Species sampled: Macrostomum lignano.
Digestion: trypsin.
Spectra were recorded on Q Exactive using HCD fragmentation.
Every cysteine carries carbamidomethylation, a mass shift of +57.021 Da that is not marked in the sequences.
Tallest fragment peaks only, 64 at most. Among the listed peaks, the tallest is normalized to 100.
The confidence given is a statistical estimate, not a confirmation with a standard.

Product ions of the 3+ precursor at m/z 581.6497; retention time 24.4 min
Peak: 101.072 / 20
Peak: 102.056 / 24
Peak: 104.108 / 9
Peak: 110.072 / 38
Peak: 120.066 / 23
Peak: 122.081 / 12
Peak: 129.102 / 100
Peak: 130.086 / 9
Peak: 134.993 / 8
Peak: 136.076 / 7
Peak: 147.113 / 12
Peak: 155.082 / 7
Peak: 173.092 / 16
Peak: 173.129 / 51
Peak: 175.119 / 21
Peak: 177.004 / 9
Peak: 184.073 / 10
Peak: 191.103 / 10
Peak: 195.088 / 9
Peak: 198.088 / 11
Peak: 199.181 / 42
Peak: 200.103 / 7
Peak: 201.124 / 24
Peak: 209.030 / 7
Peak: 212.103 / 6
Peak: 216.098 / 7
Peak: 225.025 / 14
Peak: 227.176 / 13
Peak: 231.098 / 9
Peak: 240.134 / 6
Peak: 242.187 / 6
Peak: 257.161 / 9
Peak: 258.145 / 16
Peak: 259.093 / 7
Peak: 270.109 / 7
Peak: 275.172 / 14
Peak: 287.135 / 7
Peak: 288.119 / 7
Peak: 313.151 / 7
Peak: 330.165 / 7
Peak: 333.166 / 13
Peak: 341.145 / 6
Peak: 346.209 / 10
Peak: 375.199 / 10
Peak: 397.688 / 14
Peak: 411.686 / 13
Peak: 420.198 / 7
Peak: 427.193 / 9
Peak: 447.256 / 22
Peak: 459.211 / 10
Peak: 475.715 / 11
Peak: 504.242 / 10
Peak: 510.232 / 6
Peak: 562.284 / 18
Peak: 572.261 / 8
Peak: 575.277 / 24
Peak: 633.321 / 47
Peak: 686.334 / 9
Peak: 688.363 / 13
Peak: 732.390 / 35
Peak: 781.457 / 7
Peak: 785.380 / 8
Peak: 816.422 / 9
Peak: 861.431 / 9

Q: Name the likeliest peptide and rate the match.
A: LLKPGGTNTEVADTAQK (very strong, 99%)

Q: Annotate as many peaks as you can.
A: 129.10 -> y1-H2O, 633.32 -> y6, 199.18 -> a2, 732.39 -> y7, 102.06 -> imm(E), 447.26 -> y4, 101.07 -> imm(Q), 562.28 -> y5, 258.15 -> y2-NH3, 275.17 -> y2, 227.18 -> b2, 147.11 -> y1, 198.09 -> int GGT-H2O, 346.21 -> y3, 427.19 -> int PGGTN, 257.16 -> y2-H2O, 861.43 -> y8, 130.09 -> y1-NH3, 270.11 -> int ADT-H2O, 288.12 -> int ADT, 313.15 -> int PGGT, 216.10 -> int GGT, 330.17 -> int TEV, 781.46 -> b8, 212.10 -> int PGG